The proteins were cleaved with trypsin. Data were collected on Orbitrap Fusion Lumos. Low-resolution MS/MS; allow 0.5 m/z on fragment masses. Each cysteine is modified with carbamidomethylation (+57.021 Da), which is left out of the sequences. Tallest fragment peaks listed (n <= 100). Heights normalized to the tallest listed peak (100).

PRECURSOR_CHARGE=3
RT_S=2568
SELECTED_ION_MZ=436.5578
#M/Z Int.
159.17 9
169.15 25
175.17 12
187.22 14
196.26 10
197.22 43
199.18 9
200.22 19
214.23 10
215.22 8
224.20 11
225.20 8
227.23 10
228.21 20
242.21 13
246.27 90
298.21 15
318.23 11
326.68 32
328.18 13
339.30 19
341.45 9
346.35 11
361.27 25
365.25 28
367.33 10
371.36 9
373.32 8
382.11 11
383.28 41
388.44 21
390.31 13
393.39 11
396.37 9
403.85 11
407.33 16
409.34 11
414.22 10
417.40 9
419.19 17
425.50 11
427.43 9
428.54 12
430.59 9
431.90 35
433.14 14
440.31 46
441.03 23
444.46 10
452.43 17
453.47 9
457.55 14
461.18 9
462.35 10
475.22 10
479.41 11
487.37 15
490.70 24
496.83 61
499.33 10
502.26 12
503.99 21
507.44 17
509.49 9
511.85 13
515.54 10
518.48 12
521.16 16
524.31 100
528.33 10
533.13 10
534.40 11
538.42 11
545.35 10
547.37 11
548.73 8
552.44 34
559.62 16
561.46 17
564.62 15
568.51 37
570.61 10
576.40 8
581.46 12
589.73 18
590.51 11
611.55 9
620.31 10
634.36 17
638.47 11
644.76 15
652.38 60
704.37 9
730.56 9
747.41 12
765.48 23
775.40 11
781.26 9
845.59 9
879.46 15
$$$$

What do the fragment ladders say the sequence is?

A neutral mass of 1306.652 Da follows from the precursor at m/z 436.5578 with charge 3+.

For the y series, read from the C-terminus and start from water plus a proton (19.018):
y1 175.17: +156.15 = R
y2 246.27: +71.10 = A
y3 361.27: +115.00 = D
y4 524.31: +163.04 = Y
y5 652.38: +128.07 = K/Q
y6 765.48: +113.10 = L/I
y7 879.46: +113.98 = N
Gap from the last y ion to MH+: 428.20 = a gap that this step does not resolve

From these steps alone: <428.20>NL(K/Q)YDAR. Each L may be isoleucine.

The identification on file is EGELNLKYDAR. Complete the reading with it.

The gap of 428.20 is EGEL, calculated 428.191.
The whole peptide comes to 1306.652 Da, against 1306.652 measured.

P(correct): 0.99
Annotation:
m/z 175.17: y1
m/z 246.27: y2
m/z 361.27: y3
m/z 524.31: y4
m/z 652.38: y5
m/z 326.68: y5++
m/z 765.48: y6
m/z 383.28: y6++
m/z 879.46: y7
m/z 440.31: y7++
m/z 496.83: y8++
m/z 561.46: y9++
m/z 187.22: b2
m/z 228.21: y2-H2O
m/z 169.15: b2-H2O
m/z 298.21: b3-H2O
m/z 159.17: a2